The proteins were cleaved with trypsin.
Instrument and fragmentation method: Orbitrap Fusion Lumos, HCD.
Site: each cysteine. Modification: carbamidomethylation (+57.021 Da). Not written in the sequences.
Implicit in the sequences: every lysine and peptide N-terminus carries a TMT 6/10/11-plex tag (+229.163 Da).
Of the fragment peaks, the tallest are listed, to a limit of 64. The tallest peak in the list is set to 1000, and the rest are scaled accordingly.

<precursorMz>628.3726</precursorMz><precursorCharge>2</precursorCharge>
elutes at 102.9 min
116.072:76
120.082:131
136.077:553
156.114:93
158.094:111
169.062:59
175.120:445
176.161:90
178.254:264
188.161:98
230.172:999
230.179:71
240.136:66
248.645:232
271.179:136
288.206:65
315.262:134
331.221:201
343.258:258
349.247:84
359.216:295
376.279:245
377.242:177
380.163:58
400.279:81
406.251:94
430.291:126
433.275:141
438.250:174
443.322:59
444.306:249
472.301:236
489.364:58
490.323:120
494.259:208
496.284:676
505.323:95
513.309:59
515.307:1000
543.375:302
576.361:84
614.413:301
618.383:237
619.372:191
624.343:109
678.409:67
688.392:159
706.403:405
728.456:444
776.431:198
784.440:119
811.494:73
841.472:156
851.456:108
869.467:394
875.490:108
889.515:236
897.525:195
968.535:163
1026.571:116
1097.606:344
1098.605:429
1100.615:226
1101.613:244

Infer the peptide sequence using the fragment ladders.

Converting the precursor at m/z 628.3726 (2+) to neutral mass gives 1254.731 Da.

y ions read from the C-terminal end; the starting point is water plus a proton (19.018):
y1 175.120: +156.102 = R
y2 288.206: +113.086 = L/I
y ion 784.440: +496.234 = a gap (residues unknown)
y ion 897.525: +113.085 = L/I
Step from the last y ion to MH+: 358.21 = E with the terminal +229.16

b series (read from the N-terminus; start 1.007, a proton):
b1 359.216: +358.209 = E with the terminal +229.16
b2 472.301: +113.085 = L/I
b3 619.372: +147.071 = F
b4 706.403: +87.031 = S
b5 869.467: +163.064 = Y
b6 968.535: +99.068 = V
What remains between the final b ion and the whole peptide (MH+, less water)? 269.19 = a gap (could be L/I + R, in either order)

The peptide that matches is EIFSYVLR, with a calculated mass of 1254.718 Da. The masses do not tell L from I, so that choice is not read from the ladders.

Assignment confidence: confident
Labelled peaks: 230.172 -> tag ion; 136.077 -> imm(Y); 175.120 -> y1; 706.403 -> b4; 869.467 -> b5; 359.216 -> b1; 444.306 -> a2; 472.301 -> b2; 331.221 -> a1; 897.525 -> y7; 619.372 -> b3; 968.535 -> b6; 688.392 -> b4-H2O; 841.472 -> a5; 271.179 -> y2-NH3; 120.082 -> imm(F); 784.440 -> y6; 158.094 -> y1-NH3; 851.456 -> b5-H2O; 678.409 -> a4; 288.206 -> y2